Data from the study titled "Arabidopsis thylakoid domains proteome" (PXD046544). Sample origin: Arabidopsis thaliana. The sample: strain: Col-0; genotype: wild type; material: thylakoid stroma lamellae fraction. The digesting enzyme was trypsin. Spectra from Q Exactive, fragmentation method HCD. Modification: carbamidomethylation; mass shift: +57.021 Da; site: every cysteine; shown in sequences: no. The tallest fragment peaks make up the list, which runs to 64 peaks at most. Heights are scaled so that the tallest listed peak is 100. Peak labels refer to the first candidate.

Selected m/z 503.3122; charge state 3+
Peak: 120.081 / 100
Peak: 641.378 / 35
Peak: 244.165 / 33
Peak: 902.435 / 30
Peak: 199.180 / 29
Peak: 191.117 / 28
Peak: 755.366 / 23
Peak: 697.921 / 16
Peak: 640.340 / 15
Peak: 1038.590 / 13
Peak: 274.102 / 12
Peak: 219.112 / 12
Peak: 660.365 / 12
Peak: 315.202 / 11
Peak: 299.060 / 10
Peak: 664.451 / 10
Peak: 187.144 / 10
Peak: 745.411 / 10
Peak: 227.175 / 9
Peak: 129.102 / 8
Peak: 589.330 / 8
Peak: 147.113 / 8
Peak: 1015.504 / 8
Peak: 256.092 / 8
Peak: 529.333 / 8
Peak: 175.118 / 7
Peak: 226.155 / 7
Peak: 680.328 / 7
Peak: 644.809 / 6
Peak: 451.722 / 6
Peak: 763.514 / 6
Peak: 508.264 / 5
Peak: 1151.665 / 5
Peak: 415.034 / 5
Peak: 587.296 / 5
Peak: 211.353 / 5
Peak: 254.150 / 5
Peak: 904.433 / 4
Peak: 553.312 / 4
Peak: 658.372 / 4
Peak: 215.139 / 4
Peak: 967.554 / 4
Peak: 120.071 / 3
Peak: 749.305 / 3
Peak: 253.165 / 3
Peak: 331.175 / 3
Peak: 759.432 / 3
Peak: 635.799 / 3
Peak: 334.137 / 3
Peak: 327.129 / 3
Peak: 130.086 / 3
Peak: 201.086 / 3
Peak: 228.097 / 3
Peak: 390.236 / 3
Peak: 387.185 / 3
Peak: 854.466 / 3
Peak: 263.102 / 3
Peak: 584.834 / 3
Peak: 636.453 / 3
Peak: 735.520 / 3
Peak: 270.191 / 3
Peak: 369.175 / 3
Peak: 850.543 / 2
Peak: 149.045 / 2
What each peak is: 147.113 (y1+ +K); 244.165 (y2+ +P); 315.202 (y3+ +A); 529.333 (y5+ +TI); 658.372 (y6+ +E); 745.411 (y7+ +S); 584.834 (y11++); 641.378 (y12++ +L); 697.921 (y13++ +L); 227.175 (b2+ +LL); 664.451 (b6+); 763.514 (b7+ +V); 850.543 (b8+ +S); 129.102 (y1-H2O+); 130.086 (y1-NH3+); 226.155 (y2-H2O+); 199.180 (a2+); 636.453 (a6+); 735.520 (a7+); 387.185 (internal-AVSE)
Best match: LLLRPAVSETIAPK
Confidence: 0.99
Close rivals: none close
Modifications: none
Chemical formula: C69H122N18O19
Observed mass: 1506.915 Da
Order not fixed by the main ion series: R4-A6, T10-I11